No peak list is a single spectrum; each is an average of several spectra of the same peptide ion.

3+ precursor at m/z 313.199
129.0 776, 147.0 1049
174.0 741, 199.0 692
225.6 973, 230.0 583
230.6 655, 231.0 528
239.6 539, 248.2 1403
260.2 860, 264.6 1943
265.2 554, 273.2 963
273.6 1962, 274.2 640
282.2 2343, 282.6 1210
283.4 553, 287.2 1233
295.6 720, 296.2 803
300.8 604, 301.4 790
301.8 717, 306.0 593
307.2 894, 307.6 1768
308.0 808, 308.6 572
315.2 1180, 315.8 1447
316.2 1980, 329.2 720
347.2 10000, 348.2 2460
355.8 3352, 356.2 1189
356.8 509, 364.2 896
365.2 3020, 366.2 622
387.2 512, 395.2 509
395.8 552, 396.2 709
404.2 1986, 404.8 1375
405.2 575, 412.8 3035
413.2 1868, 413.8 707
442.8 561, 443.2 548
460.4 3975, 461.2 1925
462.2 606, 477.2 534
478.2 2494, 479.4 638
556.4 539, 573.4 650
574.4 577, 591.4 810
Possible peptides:
- IGHGILLSK	almost certain, 99%
PTMs: none; Formula: C43H76N12O11; Share of listed intensity explained: 37%; Bonds covered: 6 of 8
Fragment matches: 147.0 y1 | 287.2 y5(2+) or b6-H2O(2+) | 296.2 b6(2+) | 316.2 y6(2+) | 329.2 y3-H2O | 347.2 y3 | 365.2 b4 | 366.2 b4 iso1 | 412.8 y8(2+) | 460.4 y4 | 478.2 b5 | 479.4 b5 iso1 | 591.4 b6

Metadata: Taxon: Danio rerio. Precursors were fragmented using CID. Fragment masses are of low resolution, good to about 0.5 m/z.